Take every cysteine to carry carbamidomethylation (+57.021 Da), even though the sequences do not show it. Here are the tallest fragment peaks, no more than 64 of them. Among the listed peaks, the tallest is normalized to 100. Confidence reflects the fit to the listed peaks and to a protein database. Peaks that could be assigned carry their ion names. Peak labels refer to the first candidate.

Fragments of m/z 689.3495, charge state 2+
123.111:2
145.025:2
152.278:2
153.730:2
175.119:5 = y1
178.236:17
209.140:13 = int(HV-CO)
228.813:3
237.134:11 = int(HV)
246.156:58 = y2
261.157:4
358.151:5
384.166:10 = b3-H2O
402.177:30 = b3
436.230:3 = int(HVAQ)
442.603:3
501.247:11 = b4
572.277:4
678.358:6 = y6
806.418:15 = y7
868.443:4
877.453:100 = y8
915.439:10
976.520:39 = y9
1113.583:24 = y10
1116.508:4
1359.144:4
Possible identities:
- YTHVAQFVADAR (confidence 99%)
Modified residues: none; Elemental formula: C62H92N18O18; Calculated mass: 1376.6837 Da; Mass error: +0.5 ppm; Share of listed intensity explained: 83%; Backbone bonds with an ion: 7 of 11; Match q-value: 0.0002; Source protein: E3 ubiquitin-protein ligase TRIM33 (LOC113500246, A0A7E5W7Z8); Protein positions: 947-958; Taxon: Trichoplusia ni; Precursor neutral mass: 1376.684 Da

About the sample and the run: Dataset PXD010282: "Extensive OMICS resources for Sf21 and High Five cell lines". The study covers Spodoptera frugiperda and Trichoplusia ni. Sample conditions: strain: High Five; material: cells; extract: tryptic peptides, high pH reversed-phase prefractionated; method: MaxQuant Andromeda peak list, HCD FTMS. The protease here was trypsin. Fragments with a clear isotope pattern were recalculated as singly charged ions.